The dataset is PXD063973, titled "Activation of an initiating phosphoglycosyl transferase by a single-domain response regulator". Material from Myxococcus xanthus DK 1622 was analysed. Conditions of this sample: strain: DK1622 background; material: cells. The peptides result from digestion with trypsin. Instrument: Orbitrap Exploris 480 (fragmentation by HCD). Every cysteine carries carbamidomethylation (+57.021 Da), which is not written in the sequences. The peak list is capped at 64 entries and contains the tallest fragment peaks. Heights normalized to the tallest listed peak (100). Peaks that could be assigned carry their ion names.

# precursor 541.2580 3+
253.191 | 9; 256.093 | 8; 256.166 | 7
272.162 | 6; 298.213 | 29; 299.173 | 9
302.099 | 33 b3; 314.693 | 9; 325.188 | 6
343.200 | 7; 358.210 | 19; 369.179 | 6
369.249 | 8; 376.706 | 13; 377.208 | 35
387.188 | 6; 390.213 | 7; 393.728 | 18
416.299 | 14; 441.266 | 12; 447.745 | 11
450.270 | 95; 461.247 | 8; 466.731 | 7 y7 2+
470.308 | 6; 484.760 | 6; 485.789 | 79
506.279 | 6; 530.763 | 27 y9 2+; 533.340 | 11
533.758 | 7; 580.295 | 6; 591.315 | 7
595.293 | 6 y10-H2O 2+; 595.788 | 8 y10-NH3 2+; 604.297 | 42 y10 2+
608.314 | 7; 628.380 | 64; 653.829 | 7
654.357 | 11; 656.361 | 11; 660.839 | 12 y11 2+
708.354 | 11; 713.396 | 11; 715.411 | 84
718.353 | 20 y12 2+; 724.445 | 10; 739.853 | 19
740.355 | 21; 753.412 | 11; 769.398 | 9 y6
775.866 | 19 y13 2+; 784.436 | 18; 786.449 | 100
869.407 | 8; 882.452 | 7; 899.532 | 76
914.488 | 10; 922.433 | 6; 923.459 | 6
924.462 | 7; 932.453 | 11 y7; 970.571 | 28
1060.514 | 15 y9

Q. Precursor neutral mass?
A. By the relation M = (m/z − 1.00728) × 3, M is 1620.752 Da.

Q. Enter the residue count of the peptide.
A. 14 residues.

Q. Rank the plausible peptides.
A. ADDLFGAYDKNQHK (99%)